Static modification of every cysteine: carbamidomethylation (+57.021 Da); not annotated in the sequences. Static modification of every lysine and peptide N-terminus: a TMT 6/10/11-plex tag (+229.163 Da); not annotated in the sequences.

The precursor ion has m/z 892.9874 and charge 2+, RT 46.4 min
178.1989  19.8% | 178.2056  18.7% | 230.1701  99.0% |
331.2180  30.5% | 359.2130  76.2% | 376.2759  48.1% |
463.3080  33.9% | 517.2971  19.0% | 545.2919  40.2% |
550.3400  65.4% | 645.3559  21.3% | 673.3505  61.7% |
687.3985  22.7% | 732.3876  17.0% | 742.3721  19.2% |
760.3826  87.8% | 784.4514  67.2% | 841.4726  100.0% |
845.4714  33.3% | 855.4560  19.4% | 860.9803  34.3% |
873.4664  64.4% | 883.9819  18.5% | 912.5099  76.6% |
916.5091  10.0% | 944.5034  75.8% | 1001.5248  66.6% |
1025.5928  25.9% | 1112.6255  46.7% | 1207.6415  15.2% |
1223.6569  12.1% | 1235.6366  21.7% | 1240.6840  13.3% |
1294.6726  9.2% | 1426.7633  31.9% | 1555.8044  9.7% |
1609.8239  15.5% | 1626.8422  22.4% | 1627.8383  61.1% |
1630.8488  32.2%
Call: EWQSLAGPHSSK
Confidence: near certain, 99%
Formula: C74[13C]8H127N19[15N]2O23
Theoretical neutral mass: 1783.9623 Da
From protein: Peroxisomal bifunctional enzyme (Ehhadh, Q9DBM2)
Organism: Mus musculus
Stretches of unproven order: none
Labelled peaks: 230.1701: intact tag, 331.2180: a1, 359.2130: b1, 376.2759: y1, 463.3080: y2, 517.2971: a2, 545.2919: b2, 550.3400: y3, 645.3559: a3, 673.3505: b3, 687.3985: y4, 732.3876: a4, 742.3721: b4-H2O, 760.3826: b4, 784.4514: y5, 841.4726: y6, 845.4714: a5, 855.4560: b5-H2O, 873.4664: b5, 883.9819: prec-H2O++, 912.5099: y7, 916.5091: a6, 944.5034: b6, 1001.5248: b7, 1025.5928: y8, 1112.6255: y9, 1207.6415: a9, 1223.6569: y10-NH3, 1235.6366: b9, 1240.6840: y10, 1426.7633: y11

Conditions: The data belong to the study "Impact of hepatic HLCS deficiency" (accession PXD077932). In terms of species, the sample is from Mus musculus. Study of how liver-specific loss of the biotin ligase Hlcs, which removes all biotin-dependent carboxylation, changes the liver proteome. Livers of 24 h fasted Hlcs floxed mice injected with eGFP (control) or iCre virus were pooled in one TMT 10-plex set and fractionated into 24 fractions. Experimental condition: run type: fraction series; material: liver; genotype: Hlcs floxed; time: 24 h fasted; tmt mix: eGFP-injected control and iCre-injected Hlcs liver knockout; fraction: 6. The digesting enzyme was trypsin. MS/MS on Orbitrap Fusion Lumos, fragmentation by HCD.